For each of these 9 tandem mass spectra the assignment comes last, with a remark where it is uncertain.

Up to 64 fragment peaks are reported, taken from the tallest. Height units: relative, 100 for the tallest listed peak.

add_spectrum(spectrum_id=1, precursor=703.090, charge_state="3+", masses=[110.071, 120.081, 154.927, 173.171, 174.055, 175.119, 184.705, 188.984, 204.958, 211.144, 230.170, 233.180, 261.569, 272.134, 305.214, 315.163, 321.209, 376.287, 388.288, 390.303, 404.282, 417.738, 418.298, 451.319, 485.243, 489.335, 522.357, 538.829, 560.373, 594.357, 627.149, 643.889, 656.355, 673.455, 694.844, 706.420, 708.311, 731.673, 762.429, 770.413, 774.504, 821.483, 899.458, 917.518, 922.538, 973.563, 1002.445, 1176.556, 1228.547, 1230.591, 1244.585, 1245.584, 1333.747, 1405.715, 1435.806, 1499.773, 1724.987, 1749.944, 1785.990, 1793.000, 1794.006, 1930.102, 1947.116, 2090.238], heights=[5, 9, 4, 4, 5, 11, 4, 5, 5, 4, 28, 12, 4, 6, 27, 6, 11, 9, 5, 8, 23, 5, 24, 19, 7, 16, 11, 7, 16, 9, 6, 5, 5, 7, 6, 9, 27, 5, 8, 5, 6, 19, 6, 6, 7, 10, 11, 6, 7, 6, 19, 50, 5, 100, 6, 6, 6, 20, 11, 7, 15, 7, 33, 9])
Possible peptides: {"[+304.2071]-LAALTAADRVPW[+15.9949]AK[+304.2071]": 0.55, "[+304.2071]-LAALTAADRVP[+15.9949]WAK[+304.2071]": 0.20, "none of these": 0.25}
The doubt is over which residue is modified.
Identified fragments (best match): 305.214 is tag ion, 418.298 is b1, 821.483 is y4, 451.319 is y1, 560.373 is b3, 489.335 is b2, 522.357 is y2, 706.420 is y3-18, 594.357 is b9(2+), 390.303 is a1, 538.829 is y6(2+), 673.455 is b4, 774.504 is b5, 643.889 is b10(2+), 1333.747 is y9

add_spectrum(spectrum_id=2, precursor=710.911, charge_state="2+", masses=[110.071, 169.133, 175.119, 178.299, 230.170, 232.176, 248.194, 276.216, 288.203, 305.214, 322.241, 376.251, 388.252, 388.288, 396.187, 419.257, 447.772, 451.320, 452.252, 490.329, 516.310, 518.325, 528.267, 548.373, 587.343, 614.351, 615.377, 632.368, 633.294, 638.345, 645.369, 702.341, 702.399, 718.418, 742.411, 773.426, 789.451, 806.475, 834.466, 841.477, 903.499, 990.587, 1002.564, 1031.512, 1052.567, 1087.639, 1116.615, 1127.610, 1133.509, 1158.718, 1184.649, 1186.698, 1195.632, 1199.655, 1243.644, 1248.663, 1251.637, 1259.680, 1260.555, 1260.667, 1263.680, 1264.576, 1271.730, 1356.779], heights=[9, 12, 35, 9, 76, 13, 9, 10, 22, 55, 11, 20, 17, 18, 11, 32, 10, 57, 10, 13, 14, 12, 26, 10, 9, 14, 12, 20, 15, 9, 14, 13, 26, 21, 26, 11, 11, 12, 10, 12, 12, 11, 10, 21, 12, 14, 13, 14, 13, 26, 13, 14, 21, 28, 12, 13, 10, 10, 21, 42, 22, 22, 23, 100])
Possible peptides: {"[+304.2071]-NVNAGGH[+15.9949]K[+304.2071]": 0.70, "none of these": 0.30}
Identified fragments: 451.320 is y1, 305.214 is tag ion, 419.257 is b1, 742.411 is b5-18, 702.399 is parent-17(2+), 718.418 is y4, 632.368 is b3, 490.329 is a2, 518.325 is b2, 903.499 is y6, 789.451 is y5, 1002.564 is y7, 452.252 is y6(2+), 110.071 is Imm-H, 587.343 is y2-17

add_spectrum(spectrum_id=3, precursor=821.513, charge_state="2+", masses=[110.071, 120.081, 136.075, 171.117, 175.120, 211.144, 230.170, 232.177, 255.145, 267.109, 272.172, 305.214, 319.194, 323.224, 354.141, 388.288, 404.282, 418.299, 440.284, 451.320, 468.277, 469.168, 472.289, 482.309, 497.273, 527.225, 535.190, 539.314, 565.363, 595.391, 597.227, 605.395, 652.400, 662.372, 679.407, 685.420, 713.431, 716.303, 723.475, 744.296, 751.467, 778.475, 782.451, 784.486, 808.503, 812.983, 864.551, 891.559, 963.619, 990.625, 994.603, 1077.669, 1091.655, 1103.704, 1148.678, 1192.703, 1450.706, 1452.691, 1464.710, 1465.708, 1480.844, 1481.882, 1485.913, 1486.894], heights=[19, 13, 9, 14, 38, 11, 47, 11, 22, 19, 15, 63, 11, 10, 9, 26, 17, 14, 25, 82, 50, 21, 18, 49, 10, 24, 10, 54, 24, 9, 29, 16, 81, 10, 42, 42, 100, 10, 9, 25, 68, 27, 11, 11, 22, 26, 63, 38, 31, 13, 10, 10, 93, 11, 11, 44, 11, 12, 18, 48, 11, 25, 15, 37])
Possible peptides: {"[+304.2071]-YALVLVNNK[+304.2071]": 0.99}
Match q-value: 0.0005
Cleavage: one end was not made by the enzyme
Residues whose order the peaks leave open: none
Identified fragments: 451.320 is y1, 652.400 is b3, 751.467 is b4, 305.214 is tag ion, 864.551 is b5, 539.314 is b2, 468.277 is b1, 679.407 is y3, 891.559 is y5, 963.619 is b6, 778.475 is y4, 440.284 is a1, 565.363 is y2, 990.625 is y6, 1103.704 is y7, 1077.669 is b7, 723.475 is a4, 136.075 is Imm-Y

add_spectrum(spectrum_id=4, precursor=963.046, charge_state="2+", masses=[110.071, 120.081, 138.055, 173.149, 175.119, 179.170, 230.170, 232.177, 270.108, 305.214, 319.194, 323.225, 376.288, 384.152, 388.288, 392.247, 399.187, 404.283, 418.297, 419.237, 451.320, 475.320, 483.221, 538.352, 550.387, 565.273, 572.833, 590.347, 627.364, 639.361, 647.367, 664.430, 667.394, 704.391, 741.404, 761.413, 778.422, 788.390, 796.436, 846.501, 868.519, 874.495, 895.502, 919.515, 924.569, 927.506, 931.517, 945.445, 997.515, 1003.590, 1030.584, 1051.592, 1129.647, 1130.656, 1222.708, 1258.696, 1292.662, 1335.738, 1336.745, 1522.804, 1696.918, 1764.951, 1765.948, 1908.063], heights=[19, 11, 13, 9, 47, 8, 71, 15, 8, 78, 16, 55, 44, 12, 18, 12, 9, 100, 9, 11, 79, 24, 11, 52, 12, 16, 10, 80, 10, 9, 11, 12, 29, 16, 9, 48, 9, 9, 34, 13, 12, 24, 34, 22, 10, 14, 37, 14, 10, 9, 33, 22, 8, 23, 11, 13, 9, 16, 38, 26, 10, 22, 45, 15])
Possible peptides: {"[+304.2071]-VADGGGIGVVEESK[+304.2071]": 0.99}
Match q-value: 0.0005
Cleavage: one end was not made by the enzyme
Residues whose order the peaks leave open: none
Identified fragments: 404.283 is b1, 590.347 is b3, 451.320 is y1, 305.214 is tag ion, 538.352 is y2, 761.413 is b6, 376.288 is a1, 931.517 is b8, 895.502 is y5, 796.436 is y4, 1030.584 is b9, 667.394 is y3, 475.320 is b2, 874.495 is b7, 1051.592 is y7, 704.391 is b5, 1335.738 is y11, 846.501 is a7, 1258.696 is b11, 647.367 is b4, 778.422 is y4-18, 1129.647 is b10

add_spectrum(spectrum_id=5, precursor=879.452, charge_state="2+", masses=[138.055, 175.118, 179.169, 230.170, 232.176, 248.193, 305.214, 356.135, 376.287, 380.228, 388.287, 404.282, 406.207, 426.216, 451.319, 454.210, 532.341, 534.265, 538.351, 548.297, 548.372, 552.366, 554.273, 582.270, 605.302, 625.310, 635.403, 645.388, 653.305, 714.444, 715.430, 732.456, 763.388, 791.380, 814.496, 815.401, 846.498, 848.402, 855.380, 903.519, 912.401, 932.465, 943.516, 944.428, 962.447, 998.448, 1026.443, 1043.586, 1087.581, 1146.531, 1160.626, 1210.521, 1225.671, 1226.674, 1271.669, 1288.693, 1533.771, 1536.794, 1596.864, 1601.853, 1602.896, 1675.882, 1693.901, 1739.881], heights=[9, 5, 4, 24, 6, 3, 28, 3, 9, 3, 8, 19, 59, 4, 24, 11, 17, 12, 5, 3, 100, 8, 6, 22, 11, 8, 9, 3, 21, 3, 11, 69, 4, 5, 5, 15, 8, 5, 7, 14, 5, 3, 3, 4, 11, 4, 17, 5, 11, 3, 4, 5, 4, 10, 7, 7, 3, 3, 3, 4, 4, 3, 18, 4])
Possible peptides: {"[+304.2071]-C[+45.9877]QAW[+15.9949]GNPSPK[+304.2071]": 0.40, "none of these": 0.60}
Identified fragments: 548.372 is y2, 732.456 is y4, 305.214 is tag ion, 451.319 is y1, 582.270 is b2, 653.305 is b3, 1026.443 is b6, 903.519 is y6, 1087.581 is y7-18, 454.210 is b1, 715.430 is y4-17, 635.403 is y3, 846.498 is y5, 625.310 is a3, 855.380 is b4, 554.273 is a2, 1210.521 is b8, 912.401 is b5, 426.216 is a1, 998.448 is a6, 714.444 is y4-18

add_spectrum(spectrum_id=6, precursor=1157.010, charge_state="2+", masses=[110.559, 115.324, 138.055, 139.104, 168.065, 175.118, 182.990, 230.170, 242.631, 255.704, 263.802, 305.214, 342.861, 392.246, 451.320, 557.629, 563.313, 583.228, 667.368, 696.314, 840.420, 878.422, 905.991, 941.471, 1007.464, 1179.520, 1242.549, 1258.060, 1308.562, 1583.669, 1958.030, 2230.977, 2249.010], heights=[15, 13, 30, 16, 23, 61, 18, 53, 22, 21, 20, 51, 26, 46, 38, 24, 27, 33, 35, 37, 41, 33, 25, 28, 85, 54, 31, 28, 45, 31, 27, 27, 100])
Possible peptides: {"[+304.2071]-SGNSW[+3.9949]TEGDEVM[+15.9949]LTC[+45.9877]SAR": 0.40, "none of these": 0.60}
Identified fragments: 1007.464 is y9-64, 175.118 is y1, 305.214 is tag ion, 392.246 is b1, 840.420 is b5, 696.314 is y6, 878.422 is y8-64, 583.228 is y5, 1242.549 is b9, 941.471 is b6, 563.313 is b3

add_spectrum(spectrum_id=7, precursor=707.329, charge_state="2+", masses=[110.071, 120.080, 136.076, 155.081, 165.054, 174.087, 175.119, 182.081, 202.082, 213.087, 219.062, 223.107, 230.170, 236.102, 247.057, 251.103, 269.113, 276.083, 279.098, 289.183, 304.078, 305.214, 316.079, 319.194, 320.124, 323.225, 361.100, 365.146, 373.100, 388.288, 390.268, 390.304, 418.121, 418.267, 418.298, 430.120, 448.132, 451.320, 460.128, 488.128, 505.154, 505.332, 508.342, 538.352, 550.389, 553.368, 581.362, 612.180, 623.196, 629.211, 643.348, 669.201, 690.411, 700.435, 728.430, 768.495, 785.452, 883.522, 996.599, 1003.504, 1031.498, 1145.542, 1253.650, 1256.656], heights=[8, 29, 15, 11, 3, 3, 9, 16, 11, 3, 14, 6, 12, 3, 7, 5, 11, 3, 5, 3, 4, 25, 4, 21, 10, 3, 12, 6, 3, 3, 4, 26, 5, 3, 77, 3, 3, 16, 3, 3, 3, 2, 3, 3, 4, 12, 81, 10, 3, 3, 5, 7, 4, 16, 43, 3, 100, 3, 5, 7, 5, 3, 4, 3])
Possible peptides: {"[+304.2071]-LYFGPC[+45.9877]NSY": 0.90}
Identified fragments: 785.452 is b4, 581.362 is b2, 418.298 is b1, 728.430 is b3, 120.080 is Imm-F, 390.304 is a1, 305.214 is tag ion, 700.435 is a3, 182.081 is y1, 136.076 is Imm-Y, 219.062 is internal PC[+45.9877]-28, 553.368 is a2, 361.100 is internal PC[+45.9877]N, 155.081 is internal GP, 202.082 is internal NS, 269.113 is y2, 612.180 is y5-17, 1003.504 is a6, 669.201 is y6-17, 247.057 is internal PC[+45.9877], 365.146 is y3-18, 418.121 is internal GPC[+45.9877]N, 1031.498 is b6, 251.103 is y2-18, 304.078 is internal GPC[+45.9877], 448.132 is internal PC[+45.9877]NS, 1145.542 is b7, 174.087 is internal NS-28, 629.211 is y5

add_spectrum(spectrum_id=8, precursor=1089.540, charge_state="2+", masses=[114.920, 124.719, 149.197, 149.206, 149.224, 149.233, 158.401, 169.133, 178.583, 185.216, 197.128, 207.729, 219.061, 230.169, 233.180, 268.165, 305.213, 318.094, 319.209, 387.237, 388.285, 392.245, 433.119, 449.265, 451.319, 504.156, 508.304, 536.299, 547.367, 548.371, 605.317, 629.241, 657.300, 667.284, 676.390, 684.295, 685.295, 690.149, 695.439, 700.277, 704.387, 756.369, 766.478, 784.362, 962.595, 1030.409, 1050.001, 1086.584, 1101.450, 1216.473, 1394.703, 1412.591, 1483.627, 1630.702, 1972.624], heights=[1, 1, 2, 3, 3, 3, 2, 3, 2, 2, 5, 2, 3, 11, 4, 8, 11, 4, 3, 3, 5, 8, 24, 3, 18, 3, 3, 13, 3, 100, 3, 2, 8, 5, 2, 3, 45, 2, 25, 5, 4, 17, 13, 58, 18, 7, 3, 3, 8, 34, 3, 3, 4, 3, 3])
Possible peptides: {"[+304.2071]-SGSC[+45.9877]VPC[+45.9877]ADPVAFPK[+304.2071]": 0.90}
Identified fragments: 548.371 is y2, 784.362 is b5, 685.295 is b4, 1216.473 is b9, 695.439 is y3, 433.119 is internal PC[+45.9877]AD, 451.319 is y1, 962.595 is y6, 756.369 is a5, 766.478 is y4, 536.299 is b3, 305.213 is tag ion, 1101.450 is b8, 392.245 is b1, 657.300 is a4, 268.165 is internal PVA, 1030.409 is b7, 197.128 is internal VP, 667.284 is b4-18, 1483.627 is b12, 318.094 is internal PC[+45.9877]A, 1394.703 is y10, 508.304 is a3, 1630.702 is b13, 449.265 is b2, 169.133 is internal VP-28, 1412.591 is b11, 629.241 is internal PC[+45.9877]ADPV

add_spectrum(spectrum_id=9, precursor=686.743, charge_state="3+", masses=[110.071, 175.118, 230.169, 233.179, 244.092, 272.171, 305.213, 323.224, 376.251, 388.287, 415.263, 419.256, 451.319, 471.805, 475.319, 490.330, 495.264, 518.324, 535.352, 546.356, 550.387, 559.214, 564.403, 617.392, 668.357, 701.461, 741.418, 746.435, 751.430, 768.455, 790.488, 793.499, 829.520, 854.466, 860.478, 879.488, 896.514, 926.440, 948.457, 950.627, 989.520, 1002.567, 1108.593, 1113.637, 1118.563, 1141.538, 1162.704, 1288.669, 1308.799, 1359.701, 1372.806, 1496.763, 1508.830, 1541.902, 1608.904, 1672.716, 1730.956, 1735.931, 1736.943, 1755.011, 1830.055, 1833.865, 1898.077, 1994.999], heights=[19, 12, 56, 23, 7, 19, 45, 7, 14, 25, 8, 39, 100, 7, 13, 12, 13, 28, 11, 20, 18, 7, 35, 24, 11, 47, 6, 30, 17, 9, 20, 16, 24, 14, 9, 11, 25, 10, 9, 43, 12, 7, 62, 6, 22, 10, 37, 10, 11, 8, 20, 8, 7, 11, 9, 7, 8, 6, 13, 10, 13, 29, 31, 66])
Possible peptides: {"[+304.2071]-NVK[+304.2071]PDQW[+31.9898]VK[+304.2071]": 0.90}
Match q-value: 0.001
Residues whose order the peaks leave open: P4-D5
Identified fragments: 451.319 is y1, 1108.593 is y6, 305.213 is tag ion, 950.627 is b3, 419.256 is b1, 1162.704 is b5, 518.324 is b2, 896.514 is y4, 550.387 is y2, 751.430 is y3-17, 490.330 is a2, 879.488 is y4-17, 768.455 is y3, 559.214 is internal PDQW[+31.9898], 1508.830 is b7

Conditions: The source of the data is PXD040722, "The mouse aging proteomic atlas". Sample: Mus musculus. enzyme=trypsin. Source instrument: Orbitrap Fusion Lumos.